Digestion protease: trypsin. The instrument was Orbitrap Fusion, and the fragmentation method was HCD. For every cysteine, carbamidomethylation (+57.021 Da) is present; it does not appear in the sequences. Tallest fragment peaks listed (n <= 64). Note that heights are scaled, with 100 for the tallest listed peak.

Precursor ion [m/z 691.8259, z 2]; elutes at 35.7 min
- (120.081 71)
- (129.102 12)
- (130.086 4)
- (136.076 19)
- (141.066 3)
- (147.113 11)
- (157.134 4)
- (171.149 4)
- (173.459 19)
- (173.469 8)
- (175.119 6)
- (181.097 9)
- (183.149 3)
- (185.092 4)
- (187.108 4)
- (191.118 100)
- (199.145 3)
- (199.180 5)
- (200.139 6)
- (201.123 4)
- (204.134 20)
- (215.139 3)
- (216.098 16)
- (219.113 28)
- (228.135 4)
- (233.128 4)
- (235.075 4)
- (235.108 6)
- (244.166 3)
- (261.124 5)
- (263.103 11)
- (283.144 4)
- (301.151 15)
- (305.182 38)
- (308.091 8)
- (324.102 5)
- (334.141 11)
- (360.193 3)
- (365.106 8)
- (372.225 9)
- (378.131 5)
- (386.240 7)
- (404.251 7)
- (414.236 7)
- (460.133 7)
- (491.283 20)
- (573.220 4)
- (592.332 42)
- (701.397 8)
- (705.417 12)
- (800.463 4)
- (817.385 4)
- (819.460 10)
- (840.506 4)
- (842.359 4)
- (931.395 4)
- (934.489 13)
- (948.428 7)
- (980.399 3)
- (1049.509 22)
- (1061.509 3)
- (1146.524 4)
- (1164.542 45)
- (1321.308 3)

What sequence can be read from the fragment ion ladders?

The precursor ion at m/z 691.8259 carries charge 2+, so its neutral mass is 1381.637 Da.

The y-ion series, read from the C-terminus, with a start of 19.018 (water plus a proton):
y1 147.113: +128.095 = K
y2 204.134: +57.021 = G
y3 305.182: +101.048 = T
y4 404.251: +99.069 = V
y5 491.283: +87.032 = S
y6 592.332: +101.049 = T
y7 705.417: +113.085 = L/I
y8 819.460: +114.043 = N
y9 934.489: +115.029 = D
y10 1049.509: +115.020 = D
y11 1164.542: +115.033 = D
MH+ minus the last y ion: 218.10 = a gap consistent with A + F

b ladder from the N-terminus, baseline proton = 1.007:
b2 219.113: +218.106 = a gap consistent with A + F
b3 334.141: +115.028 = D

Putting the steps together: [218.106]DDDNLTSVTGK. This is not a full sequence. L = Leu or Ile.

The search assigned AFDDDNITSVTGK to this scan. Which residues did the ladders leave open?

- AF: calculated 218.106, observed 218.106
Whole peptide: calculated 1381.636 Da, measured 1381.637.

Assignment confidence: 0.99
Annotated peaks:
147.113  y1
204.134  y2
305.182  y3
404.251  y4
491.283  y5
592.332  y6
705.417  y7
819.460  y8
934.489  y9
1049.509  y10
1164.542  y11
219.113  b2
334.141  b3
129.102  y1-H2O
130.086  y1-NH3
187.108  y2-NH3
386.240  y4-H2O
1146.524  y11-H2O
191.118  a2
200.139  int(NI-CO)
201.123  int(VT)
215.139  int(IT)
228.135  int(NI)
235.108  int(FD-CO)
263.103  int(FD)
378.131  int(FDD)
460.133  int(DDDN)
120.081  F immonium